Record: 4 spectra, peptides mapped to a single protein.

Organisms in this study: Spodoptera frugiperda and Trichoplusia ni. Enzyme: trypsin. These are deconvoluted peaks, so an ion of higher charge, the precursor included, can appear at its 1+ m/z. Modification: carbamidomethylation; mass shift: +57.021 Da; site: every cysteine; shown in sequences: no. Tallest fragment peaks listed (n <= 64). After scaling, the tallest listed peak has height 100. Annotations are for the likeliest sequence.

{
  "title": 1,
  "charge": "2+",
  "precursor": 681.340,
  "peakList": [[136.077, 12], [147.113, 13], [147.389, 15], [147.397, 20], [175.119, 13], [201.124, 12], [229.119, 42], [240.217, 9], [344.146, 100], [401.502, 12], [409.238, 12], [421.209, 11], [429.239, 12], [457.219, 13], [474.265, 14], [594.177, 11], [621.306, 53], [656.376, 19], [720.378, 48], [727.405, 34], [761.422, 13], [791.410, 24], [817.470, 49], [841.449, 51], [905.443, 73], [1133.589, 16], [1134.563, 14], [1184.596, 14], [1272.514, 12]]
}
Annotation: b3 at 344.146, y8 at 905.443, y5 at 621.306, y8-CH4SO at 841.449, y6 at 720.378, b2 at 229.119, y7 at 791.410, y6-CH4SO at 656.376, y11-CH4SO at 1184.596, y4 at 474.265, y1 at 175.119, a2 at 201.124
Possible identities:
* IDDLNAVM[Oxidation]EAVR [99%]

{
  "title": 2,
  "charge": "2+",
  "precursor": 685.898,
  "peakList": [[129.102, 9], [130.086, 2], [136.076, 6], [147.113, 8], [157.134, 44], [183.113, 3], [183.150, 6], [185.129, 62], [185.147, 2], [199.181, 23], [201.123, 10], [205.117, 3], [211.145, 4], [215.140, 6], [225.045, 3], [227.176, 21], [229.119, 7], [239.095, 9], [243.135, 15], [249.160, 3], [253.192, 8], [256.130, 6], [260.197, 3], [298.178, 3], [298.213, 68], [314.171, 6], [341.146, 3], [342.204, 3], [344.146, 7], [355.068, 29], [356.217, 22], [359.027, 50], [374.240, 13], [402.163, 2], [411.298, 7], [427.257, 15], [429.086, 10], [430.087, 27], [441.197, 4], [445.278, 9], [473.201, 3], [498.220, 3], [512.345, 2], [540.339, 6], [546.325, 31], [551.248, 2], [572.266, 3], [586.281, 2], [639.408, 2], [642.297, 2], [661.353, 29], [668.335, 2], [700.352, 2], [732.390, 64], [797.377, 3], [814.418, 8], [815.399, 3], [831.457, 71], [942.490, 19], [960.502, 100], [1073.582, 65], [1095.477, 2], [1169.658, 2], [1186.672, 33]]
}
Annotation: y9 at 960.502, y8 at 831.457, b3 at 298.213, y10 at 1073.582, y7 at 732.390, b2 at 185.129, a2 at 157.134, y11 at 1186.672, y5 at 546.325, y6 at 661.353, int. IL-CO at 199.181, int. LLE at 356.217, int. IL at 227.176, y9-H2O at 942.490, int. LE at 243.135, y3 at 374.240, int. EV-CO at 201.123, y4 at 445.278, y1-H2O at 129.102, y1 at 147.113, int. EV at 229.119, b4 at 411.298, b5 at 540.339, int. LE-CO at 215.140, y2 at 260.197, int. LEV at 342.204, y1-NH3 at 130.086, int. DTAN at 402.163, a5 at 512.345, b6 at 639.408
Possible identities:
* AILLEVADTANIK [99%]

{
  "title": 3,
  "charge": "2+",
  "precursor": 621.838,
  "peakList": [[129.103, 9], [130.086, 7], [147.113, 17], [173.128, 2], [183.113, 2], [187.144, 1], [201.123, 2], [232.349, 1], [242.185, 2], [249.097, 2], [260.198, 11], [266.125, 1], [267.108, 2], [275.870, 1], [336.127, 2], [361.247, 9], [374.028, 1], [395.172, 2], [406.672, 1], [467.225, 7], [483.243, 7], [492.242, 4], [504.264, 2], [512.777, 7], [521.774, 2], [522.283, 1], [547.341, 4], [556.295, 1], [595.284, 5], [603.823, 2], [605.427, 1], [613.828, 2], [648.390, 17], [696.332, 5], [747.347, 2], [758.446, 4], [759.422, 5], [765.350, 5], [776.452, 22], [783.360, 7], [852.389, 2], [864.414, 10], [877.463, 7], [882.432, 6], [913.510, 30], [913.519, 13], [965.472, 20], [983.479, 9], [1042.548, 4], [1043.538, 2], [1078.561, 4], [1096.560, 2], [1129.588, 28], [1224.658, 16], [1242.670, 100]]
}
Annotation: precursor at 1242.670, y8 at 913.510, y10 at 1129.588, y7 at 776.452, b9-H2O at 965.472, y1 at 147.113, y6 at 648.390, y2 at 260.198, b8-H2O at 864.414, b9 at 983.479, y1-H2O at 129.103, y3 at 361.247, b7 at 783.360, b4 at 467.225, y1-NH3 at 130.086, b9-H2O^2+ at 483.243, y9-H2O^2+ at 512.777, b8 at 882.432, b5 at 595.284, b7-H2O at 765.350, b6 at 696.332, y7-NH3 at 759.422, b10-H2O at 1078.561, y5 at 547.341, b9^2+ at 492.242, y9 at 1042.548, y7-H2O at 758.446, b2 at 201.123, y9^2+ at 521.774, a2 at 173.128, b10 at 1096.560, y2-H2O at 242.185, b2-H2O at 183.113, int. EH-H2O at 249.097, int. EH at 267.108, int. HQ at 266.125, y10-H2O^2+ at 556.295
Possible identities:
* LSEHQTSVTLK [99%]

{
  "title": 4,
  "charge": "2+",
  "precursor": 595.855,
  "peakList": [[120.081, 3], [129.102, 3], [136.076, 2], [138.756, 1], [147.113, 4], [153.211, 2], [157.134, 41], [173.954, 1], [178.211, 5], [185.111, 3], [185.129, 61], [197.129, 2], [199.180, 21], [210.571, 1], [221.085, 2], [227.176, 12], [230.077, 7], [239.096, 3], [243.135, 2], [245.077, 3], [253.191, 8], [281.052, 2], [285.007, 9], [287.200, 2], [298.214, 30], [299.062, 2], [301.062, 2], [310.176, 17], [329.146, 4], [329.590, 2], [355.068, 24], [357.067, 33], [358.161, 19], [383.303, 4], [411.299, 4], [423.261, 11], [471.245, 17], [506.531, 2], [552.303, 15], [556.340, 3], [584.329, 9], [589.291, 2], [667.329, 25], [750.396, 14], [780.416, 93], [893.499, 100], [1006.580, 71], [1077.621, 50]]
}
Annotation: y7 at 893.499, y6 at 780.416, y8 at 1006.580, b2 at 185.129, y9 at 1077.621, a2 at 157.134, b3 at 298.214, y5 at 667.329, int. IL-CO at 199.180, int. LDE at 358.161, int. LLDE at 471.245, y2 at 310.176, y4 at 552.303, int. IL at 227.176, y3 at 423.261, a4 at 383.303, y1 at 147.113, b4 at 411.299, y1-H2O at 129.102, int. DE at 245.077, int. EL at 243.135, Y immonium at 136.076
Possible identities:
* IAILLDELYK [99%]

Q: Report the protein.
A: Maternal protein tudor-like isoform X1 (LOC113498000, A0A7E5VZE7, Trichoplusia ni).